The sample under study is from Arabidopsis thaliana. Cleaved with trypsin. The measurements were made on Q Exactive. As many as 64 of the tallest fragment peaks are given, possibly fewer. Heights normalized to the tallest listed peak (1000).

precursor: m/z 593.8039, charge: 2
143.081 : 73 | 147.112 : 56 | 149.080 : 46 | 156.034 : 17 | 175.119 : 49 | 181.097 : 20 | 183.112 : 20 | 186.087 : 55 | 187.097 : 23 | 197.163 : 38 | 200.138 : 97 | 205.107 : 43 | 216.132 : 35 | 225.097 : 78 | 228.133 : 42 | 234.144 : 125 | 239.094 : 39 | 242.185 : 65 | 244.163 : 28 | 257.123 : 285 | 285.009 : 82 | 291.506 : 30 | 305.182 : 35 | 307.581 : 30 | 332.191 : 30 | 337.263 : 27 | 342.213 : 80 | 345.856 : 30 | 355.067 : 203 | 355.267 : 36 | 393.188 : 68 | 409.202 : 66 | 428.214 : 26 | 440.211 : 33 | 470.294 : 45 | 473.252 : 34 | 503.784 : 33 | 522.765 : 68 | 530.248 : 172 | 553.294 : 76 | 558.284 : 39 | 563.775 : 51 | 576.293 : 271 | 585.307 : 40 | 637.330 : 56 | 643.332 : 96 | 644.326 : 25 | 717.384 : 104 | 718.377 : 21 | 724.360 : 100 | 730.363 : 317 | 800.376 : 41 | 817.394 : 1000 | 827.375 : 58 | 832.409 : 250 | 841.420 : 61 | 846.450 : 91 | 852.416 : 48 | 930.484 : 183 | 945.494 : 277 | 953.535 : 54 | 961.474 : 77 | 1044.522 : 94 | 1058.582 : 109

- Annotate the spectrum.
  175.12 = y(1) | 393.19 = y(3) | 530.25 = y(4) | 643.33 = y(5) | 730.36 = y(6) | 817.39 = y(7) | 409.20 = y(7)^2 | 930.48 = y(8) | 1044.52 = y(9) | 522.77 = y(9)^2 | 558.28 = y(10)^2 | 143.08 = b(2) | 257.12 = b(3) | 800.38 = y(7)-NH3 | 440.21 = b(5)-NH3 | 186.09 = internal-AN | 200.14 = internal-NI-CO | 225.10 = internal-HS | 228.13 = internal-NI

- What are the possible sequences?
  AANISSIHSMR
Certainty: 0.99
Lower-ranked matches: none found

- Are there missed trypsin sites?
  Missed sites: 0.

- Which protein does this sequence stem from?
  Uncharacterized protein T12C14_230 (T12C14_230, Q9LZN7), residues 202 to 212 (other genes whose proteins hold it: 1).